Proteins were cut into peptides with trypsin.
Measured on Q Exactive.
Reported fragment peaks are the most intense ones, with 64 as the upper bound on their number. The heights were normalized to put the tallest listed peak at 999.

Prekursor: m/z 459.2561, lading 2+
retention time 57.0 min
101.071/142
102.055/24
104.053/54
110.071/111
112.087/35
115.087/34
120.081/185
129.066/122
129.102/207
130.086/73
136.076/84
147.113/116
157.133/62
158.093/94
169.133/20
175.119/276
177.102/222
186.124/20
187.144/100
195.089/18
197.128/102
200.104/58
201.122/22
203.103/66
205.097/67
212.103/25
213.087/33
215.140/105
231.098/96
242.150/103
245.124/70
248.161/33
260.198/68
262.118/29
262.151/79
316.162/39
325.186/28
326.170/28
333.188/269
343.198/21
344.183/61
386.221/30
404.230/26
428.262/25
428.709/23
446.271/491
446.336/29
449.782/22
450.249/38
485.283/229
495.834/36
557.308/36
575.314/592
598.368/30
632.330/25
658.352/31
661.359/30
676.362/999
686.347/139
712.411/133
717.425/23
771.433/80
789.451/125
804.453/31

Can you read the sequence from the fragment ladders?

The precursor appears at m/z 459.2561 with charge 2+; its neutral mass is 916.498 Da.

y series, read from the C-terminus, starting from water plus a proton (19.018):
y1 175.119: +156.101 = R
y2 262.151: +87.032 = S
y3 333.188: +71.037 = A
y4 446.271: +113.083 = L/I
y5 575.314: +129.043 = E
y6 676.362: +101.048 = T
y7 789.451: +113.089 = L/I
From the final y ion to the full peptide (MH+): 128.05 = a gap consistent with Q, or A + G

The b series is read from the N-terminus and starts from a proton (1.007):
b? 129.066: +128.059 = a gap consistent with Q, or A + G
b? 242.150: +113.084 = L/I
b? 343.198: +101.048 = T

The steps fix {128.059}LTELASR, where a mass stands for residues that they leave open. L stands for leucine or isoleucine, which have the same mass.

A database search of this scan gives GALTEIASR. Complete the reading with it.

The gap of 128.059 is GA, calculated 128.059.
Calculated mass 916.498 Da; observed 916.498 Da.

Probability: 99%
What each peak is:
a2 101.071
E immonium 102.055
R-NH3 immonium 112.087
b2 129.066
y1-NH3 158.093
y1 175.119
int. LT-CO 187.144
int. LT-H2O 197.128
int. TE-CO 203.103
int. TE-H2O 213.087
int. LT 215.140
int. TE 231.098
b3 242.150
y2-NH3 245.124
y2 262.151
y3-NH3 316.162
b4-H2O 325.186
int. LTE-H2O 326.170
y3 333.188
b4 343.198
int. LTE 344.183
y7-H2O++ 386.221
y4-H2O 428.262
y4 446.271
precursor-H2O++ 450.249
y5-H2O 557.308
y5 575.314
y6-H2O 658.352
y6 676.362
y7-H2O 771.433
y7 789.451